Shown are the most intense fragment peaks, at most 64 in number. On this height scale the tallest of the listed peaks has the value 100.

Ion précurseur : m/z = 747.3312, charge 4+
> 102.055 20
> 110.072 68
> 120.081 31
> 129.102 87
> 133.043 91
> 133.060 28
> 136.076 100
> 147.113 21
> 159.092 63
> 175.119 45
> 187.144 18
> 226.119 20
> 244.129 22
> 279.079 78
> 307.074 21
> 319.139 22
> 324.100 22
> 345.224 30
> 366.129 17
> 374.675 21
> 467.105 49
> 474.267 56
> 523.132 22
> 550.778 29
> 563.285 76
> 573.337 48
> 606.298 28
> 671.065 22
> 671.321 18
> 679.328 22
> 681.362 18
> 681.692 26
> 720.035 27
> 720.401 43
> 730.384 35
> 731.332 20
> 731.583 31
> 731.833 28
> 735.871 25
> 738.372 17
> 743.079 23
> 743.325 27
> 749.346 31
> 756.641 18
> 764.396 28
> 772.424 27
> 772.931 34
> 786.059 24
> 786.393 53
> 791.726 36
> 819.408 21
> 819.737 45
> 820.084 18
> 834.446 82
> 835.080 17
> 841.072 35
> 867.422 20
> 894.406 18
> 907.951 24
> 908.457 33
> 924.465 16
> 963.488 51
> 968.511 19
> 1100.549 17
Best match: unknown

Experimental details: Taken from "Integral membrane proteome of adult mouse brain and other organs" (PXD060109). organism=Mus musculus. Experimental condition: genotype: wild type; material: spleen; extract: integral membrane fraction (carbonate-extracted); time: adult. Enzymatic digestion was performed using trypsin.